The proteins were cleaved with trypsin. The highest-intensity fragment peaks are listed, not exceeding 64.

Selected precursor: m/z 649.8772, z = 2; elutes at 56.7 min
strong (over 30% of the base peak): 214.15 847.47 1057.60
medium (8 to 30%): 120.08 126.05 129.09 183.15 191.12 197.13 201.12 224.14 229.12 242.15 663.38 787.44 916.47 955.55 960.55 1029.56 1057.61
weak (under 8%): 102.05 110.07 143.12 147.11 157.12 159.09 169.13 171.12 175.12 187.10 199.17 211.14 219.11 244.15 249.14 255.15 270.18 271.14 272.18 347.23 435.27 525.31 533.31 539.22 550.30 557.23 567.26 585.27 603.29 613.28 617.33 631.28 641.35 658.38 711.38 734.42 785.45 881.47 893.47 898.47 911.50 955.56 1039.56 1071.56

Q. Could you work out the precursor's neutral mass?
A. 1297.740 Da, where the mass equals 2 times (m/z − 1.00728).

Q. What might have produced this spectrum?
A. QIPISNLWSLK
Match confidence: firm
Alternatives: -

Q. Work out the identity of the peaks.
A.
y1 147.11
y3 347.23
y4 533.31
y7 847.47
y8 960.55
y9 1057.60
b2 242.15
b9 1039.56
b2-H2O 224.14
a2 214.15
PISNL internal 525.31
PISNLW internal 711.38

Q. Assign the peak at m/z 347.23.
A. m/z 347.23 represents y3, namely the last 3 residues (SLK), charge 1+.

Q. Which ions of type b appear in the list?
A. b2 and b9.